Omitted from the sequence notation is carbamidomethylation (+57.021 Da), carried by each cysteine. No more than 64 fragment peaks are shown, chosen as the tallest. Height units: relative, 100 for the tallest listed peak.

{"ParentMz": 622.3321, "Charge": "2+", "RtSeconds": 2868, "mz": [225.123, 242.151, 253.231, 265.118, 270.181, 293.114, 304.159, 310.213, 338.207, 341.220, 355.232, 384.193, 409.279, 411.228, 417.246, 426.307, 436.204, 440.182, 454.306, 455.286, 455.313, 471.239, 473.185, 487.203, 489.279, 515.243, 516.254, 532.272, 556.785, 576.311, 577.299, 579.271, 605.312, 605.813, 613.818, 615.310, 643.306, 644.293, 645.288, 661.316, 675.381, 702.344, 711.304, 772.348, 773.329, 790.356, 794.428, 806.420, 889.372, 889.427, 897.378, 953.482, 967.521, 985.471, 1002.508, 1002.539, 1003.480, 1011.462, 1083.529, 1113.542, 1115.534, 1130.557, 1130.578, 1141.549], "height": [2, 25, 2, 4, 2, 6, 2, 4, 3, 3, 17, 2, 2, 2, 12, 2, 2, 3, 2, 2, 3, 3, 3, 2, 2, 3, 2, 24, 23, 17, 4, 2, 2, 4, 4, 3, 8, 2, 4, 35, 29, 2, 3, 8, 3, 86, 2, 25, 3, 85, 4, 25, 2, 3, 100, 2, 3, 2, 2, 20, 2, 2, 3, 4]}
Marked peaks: 1002.51 = y8 | 790.36 = y6 | 889.43 = y7 | 661.32 = y5 | 242.15 = b2 | 532.27 = y4 | 556.79 = y9-18^2+ | 1113.54 = y9-17 | 355.23 = b3 | 417.25 = y3 | 772.35 = y6-18 | 643.31 = y5-18 | 613.82 = precursor-17^2+ | 773.33 = y6-17 | 341.22 = int QLV | 1130.58 = y9 | 515.24 = y4-17 | 338.21 = b3-17 | 985.47 = y8-17 | 473.19 = int VEED | 304.16 = y2 | 225.12 = b2-17 | 644.29 = y5-17 | 487.20 = int EEDL | 454.31 = b4 | 426.31 = a4 | 436.20 = y7-18^2+
Sequence: LQLVEEDLER
Match confidence: uncertain, 50%
Not ruled out: IQLVEEDLER [uncertain, 50%]
I/L variants: identical fragment masses.
Precursor neutral mass: 1242.650 Da

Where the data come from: In terms of species, the sample is from Adineta vaga. Recorded for this sample: material: whole animal soluble protein extract. Enzyme: trypsin. Note that the instrument was timsTOF Pro.